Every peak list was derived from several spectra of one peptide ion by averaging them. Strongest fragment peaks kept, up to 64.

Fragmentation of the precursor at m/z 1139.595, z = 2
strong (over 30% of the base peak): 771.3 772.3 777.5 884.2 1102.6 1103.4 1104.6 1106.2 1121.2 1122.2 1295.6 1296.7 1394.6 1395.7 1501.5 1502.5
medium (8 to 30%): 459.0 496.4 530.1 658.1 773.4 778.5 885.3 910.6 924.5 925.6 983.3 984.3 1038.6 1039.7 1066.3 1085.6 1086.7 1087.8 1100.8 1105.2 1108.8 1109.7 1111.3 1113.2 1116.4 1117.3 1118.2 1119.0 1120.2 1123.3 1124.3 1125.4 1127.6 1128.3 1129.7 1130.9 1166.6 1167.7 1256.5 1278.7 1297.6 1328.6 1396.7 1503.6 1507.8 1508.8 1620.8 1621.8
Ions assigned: 459.0 b4 | 496.4 y4 | 530.1 b5 | 658.1 b6 | 771.3 b7 | 772.3 b7 M+1 | 777.5 y7 | 778.5 y7 M+1 | 884.2 b8 | 885.3 b8 M+1 | 910.6 y16 2+ | 924.5 y8 | 925.6 y8 M+1 | 983.3 b9 | 984.3 b9 M+1 | 1038.6 y9 | 1039.7 y9 M+1 | 1166.6 y10 | 1167.7 y10 M+1 | 1278.7 y11-NH3 | 1295.6 y11 | 1296.7 y11 M+1 | 1394.6 y12 | 1395.7 y12 M+1 | 1501.5 b13 | 1502.5 b13 M+1 | 1507.8 y13 | 1508.8 y13 M+1 | 1620.8 y14 | 1621.8 y14 M+1
Candidate sequences:
1. C(+39.99)MALAQLLVEQNFPAIAIHR [0.99]
Calculated mass: 2277.1762 Da
Bond coverage: 11 of 19
Taxon: Rattus norvegicus

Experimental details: The material is from Rattus norvegicus. Fragmented by CID. The fragment scans are low resolution (about ±0.5 m/z).